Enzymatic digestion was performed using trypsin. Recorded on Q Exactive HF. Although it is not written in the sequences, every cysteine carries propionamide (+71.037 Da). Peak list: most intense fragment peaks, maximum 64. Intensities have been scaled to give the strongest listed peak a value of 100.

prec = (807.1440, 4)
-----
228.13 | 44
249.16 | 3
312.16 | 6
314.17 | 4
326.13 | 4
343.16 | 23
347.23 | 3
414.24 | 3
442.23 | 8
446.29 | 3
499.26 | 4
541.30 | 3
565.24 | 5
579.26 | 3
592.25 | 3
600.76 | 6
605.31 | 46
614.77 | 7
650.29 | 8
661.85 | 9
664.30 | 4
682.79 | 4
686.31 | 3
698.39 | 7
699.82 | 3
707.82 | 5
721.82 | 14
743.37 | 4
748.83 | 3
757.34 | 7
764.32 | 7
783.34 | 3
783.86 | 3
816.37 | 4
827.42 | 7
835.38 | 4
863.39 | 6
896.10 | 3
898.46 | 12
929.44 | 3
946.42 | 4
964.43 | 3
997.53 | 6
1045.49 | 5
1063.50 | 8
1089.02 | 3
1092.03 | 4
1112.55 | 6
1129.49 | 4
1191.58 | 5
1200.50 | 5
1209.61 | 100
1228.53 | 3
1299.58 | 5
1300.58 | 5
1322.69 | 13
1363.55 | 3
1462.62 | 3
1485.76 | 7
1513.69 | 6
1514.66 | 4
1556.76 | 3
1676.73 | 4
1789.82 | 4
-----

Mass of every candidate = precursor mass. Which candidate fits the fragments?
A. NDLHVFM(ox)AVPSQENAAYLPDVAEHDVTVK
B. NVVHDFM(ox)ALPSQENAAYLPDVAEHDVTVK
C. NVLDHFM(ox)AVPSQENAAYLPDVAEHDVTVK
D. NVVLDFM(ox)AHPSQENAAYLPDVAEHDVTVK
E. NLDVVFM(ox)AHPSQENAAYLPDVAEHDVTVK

E, that is, NLDVVFM(ox)AHPSQENAAYLPDVAEHDVTVK.

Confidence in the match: firm, 99%
Assignments:
1209.61 → y11
605.31 → y11++
228.13 → b2
343.16 → b3
1322.69 → y12
898.46 → y8
661.85 → y12++
442.23 → b4
827.42 → y7
1485.76 → y13
698.39 → y6
1112.55 → y10
997.53 → y9
312.16 → int. PDV
743.37 → y13++
835.38 → b15++
1092.03 → y20++
314.17 → int. DVV
499.26 → y9++
326.13 → b3-NH3
347.23 → y3
446.29 → y4
541.30 → b5
414.24 → a4